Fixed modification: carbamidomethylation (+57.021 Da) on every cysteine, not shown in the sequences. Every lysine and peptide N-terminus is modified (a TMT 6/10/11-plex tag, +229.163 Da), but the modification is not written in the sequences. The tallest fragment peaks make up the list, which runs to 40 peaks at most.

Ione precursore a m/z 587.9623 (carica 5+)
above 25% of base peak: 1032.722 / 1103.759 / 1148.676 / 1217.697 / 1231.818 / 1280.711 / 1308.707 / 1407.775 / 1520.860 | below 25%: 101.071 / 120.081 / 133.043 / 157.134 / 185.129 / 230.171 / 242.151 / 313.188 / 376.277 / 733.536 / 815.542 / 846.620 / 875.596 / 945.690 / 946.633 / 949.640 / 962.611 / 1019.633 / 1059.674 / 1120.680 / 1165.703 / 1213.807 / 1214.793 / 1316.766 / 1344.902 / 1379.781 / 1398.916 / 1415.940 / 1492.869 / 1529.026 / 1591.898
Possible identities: {"LKDFGECVIALQASVIKK": "very high"}
Theoretical neutral mass: 2934.7752 Da; Mass error: -0.0 ppm; Cleavages seen: 15 of 17; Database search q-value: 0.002; Protein match: Tyrosine-protein kinase BAZ1B (BAZ1B, Q9UIG0); Protein's organism: Homo sapiens; Measured neutral mass: 2934.775 Da
What each peak is:
101.07	immonium Q
120.08	immonium F
133.04	immonium C(cam)
157.13	int(IA-CO)
185.13	int(IA)
230.17	cleaved tag
242.15	int(LQ)
313.19	int(ALQ)
376.28	y1
733.54	y2
815.54	b3
846.62	y3
945.69	y4
962.61	b4
1019.63	b5
1032.72	y5
1103.76	y6
1120.68	a6
1148.68	b6
1213.81	y7-H2O
1214.79	y7-NH3
1231.82	y7
1280.71	a7
1308.71	b7
1344.90	y8
1379.78	a8
1398.92	y9-NH3
1407.78	b8
1415.94	y9
1492.87	a9
1520.86	b9
1529.03	y10
1591.90	b10

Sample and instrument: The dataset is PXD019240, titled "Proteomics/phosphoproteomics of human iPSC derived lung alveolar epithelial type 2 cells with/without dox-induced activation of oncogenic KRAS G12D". The sample derives from Homo sapiens. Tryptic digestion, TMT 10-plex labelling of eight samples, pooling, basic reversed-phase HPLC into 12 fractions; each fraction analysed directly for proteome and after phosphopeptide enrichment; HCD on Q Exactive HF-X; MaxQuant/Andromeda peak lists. Recorded for this sample: strain: iPSC line with NKX2-1 GFP and SFTPC tdTomato reporters; material: iPSC-derived alveolar epithelial type 2 cells; genotype: doxycycline-inducible KRAS G12D in AAVS1; extract: whole proteome; tmt mix: doxycycline vs vehicle. Digested with trypsin. The instrument was Q Exactive HF-X. These are deconvoluted peaks, so an ion of higher charge, the precursor included, can appear at its 1+ m/z.